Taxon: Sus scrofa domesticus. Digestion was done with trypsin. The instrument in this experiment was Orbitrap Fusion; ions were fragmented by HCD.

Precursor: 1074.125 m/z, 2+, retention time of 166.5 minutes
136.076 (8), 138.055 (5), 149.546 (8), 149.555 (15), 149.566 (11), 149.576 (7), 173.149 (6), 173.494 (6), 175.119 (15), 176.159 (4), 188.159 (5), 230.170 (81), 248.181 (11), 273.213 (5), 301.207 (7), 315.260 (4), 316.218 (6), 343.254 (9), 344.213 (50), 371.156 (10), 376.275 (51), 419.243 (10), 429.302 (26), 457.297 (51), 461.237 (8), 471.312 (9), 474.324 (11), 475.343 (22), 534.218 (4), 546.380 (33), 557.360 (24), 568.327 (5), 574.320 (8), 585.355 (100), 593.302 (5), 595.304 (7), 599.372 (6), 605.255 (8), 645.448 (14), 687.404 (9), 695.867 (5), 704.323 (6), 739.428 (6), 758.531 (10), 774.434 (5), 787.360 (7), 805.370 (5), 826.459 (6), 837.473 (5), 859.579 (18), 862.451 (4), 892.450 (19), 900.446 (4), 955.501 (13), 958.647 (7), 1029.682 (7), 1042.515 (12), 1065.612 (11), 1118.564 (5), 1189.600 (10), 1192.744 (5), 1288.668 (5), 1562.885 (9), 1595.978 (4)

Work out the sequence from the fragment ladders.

Precursor (2+) at m/z 1074.125: neutral mass 2146.235 Da.

With water plus a proton (19.018) as the starting point, the y ladder from the C-terminus reads:
y1 376.275: +357.257 = K(+229.16)
y2 475.343: +99.068 = V
y3 546.380: +71.037 = A
y4 645.448: +99.068 = V
y5 758.531: +113.083 = L/I
y6 859.579: +101.048 = T
y7 958.647: +99.068 = V
y8 1029.682: +71.035 = A
y9 1192.744: +163.062 = Y
y(n) 1562.885: +370.141 = a gap, left open
The gap from the last y ion to the whole peptide (MH+) is 584.36, which corresponds to a gap, left open

b ions: N-terminus first, starting mass one proton (1.007):
b1 344.213: +343.206 = N with the terminal +229.16
b2 457.297: +113.084 = L/I
b3 585.355: +128.058 = Q
b5 739.428: +154.073 = a gap that fits G + P (order open)
b6 826.459: +87.031 = S
b7 955.501: +129.042 = E
b8 1118.564: +163.063 = Y
b9 1189.600: +71.036 = A
b10 1288.668: +99.068 = V

From these steps alone: (+229.16)-NLQ<gap 154.073>SEYAVTLVAVK(+229.16). Leu and Ile weigh the same, so both are written L.

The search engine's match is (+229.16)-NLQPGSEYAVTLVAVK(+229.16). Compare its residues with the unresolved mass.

- PG: calculated 154.074, observed 154.073
Its calculated mass is 2146.240 Da, and the precursor gives 2146.235.

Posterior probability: 99%
Explained peaks:
m/z 585.355: b3
m/z 230.170: whole tag
m/z 376.275: y1
m/z 457.297: b2
m/z 344.213: b1
m/z 546.380: y3
m/z 429.302: a2
m/z 557.360: a3
m/z 475.343: y2
m/z 859.579: y6
m/z 645.448: y4
m/z 955.501: b7
m/z 1065.612: precursor-NH3^2
m/z 758.531: y5
m/z 371.156: PGSE internal
m/z 1189.600: b9
m/z 1562.885: y13
m/z 605.255: PGSEYA internal
m/z 136.076: Imm-Y
m/z 1029.682: y8
m/z 958.647: y7
m/z 316.218: a1
m/z 826.459: b6
m/z 739.428: b5
m/z 1192.744: y9
m/z 837.473: y14-NH3^2
m/z 1288.668: b10
m/z 568.327: b3-NH3
m/z 1118.564: b8
m/z 534.218: PGSEY internal